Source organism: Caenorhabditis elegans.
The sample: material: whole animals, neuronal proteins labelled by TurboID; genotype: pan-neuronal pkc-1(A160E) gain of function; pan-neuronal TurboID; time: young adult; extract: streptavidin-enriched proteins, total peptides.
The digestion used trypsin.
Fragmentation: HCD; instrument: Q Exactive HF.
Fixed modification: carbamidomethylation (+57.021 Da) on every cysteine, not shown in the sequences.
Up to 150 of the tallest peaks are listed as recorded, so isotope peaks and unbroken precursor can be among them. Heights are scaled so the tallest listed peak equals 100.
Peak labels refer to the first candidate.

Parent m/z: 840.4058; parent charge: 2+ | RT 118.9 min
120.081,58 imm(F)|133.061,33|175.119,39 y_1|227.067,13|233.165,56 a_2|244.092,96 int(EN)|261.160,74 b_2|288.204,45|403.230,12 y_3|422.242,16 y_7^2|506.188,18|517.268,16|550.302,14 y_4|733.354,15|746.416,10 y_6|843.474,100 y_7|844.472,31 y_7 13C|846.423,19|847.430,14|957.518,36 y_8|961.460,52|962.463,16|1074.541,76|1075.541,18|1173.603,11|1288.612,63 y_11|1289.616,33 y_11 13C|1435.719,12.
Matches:
1. FLMSDENPPVFLDR [confident]
Elemental formula: C76H114N18O23S | Precursor mass error: -3.2 ppm | Explained intensity: 64% | Cleavages seen: 8 of 13 | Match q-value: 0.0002 | Precursor neutral mass: 1678.797 Da